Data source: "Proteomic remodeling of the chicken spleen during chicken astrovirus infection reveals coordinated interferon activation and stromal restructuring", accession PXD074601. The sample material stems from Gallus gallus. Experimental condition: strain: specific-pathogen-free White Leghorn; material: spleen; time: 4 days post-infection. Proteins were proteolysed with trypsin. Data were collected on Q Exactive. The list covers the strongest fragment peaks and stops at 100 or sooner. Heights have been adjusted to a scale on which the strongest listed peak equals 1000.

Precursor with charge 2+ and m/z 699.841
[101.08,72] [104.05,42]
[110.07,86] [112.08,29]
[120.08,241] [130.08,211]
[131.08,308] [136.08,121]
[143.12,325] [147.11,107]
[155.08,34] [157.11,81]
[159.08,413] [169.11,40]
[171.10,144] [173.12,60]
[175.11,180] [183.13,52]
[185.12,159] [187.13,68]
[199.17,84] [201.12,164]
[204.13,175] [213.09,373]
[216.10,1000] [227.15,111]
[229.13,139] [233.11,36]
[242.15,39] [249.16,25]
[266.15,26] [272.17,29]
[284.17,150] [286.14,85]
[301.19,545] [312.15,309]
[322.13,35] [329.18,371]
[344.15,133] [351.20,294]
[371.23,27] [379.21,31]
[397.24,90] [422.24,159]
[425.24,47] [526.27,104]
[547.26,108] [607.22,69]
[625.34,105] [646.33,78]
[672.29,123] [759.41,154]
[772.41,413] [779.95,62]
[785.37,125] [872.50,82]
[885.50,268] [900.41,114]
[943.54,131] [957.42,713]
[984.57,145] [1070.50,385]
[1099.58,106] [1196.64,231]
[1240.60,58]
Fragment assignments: 120.08: imm(F), 131.08: a2+, 147.11: y1+, 159.08: b2+, 204.13: y2+, 216.10: b3+, 242.15: int AGL, 286.14: int IGD, 301.19: a4+, 329.18: b4+, 351.20: y3+, 422.24: y4+, 672.29: y6+, 785.37: y7+, 957.42: y9+, 1070.50: y10+, 1240.60: y12+
Leading candidate: SAGLIGDLC[+45.9877]TAFGK 99%
Mods: methylthio (MMTS) blocking on C9; Theoretical neutral mass: 1397.6683 Da; Intensity explained: 48%; Bonds covered: 10 of 13; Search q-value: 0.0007; Residues whose order the peaks leave open: S1-A2, G6-D7, C9-T10